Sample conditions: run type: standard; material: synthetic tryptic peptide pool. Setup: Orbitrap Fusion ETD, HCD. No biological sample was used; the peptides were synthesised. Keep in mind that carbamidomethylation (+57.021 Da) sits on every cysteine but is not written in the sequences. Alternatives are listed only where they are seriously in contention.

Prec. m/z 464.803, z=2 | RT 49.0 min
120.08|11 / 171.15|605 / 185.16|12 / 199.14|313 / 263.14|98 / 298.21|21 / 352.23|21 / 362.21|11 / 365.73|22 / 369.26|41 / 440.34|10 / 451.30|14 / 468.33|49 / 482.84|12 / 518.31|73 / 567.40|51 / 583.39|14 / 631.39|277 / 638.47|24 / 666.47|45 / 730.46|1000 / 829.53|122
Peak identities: 263.14 y2 | 362.21 y3 | 518.31 y4 | 631.39 y5 | 730.46 y6 | 365.73 y6++ | 829.53 y7 | 199.14 b2 | 298.21 b3 | 567.40 b5 | 666.47 b6 | 171.15 a2 | 638.47 a6 | 369.26 int. VLR | 468.33 int. VVLR | 120.08 imm. F
Matches: {"VVVLRVPF": "99%"}
Modifications: none
Molecular formula: C46H77N11O9
Monoisotopic mass: 927.5906 Da
Backbone bonds with an ion: 6 of 7
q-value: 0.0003
Measured neutral mass: 927.591 Da
Specificity: one end was not made by the enzyme
Order not shown by the fragments: P7-F8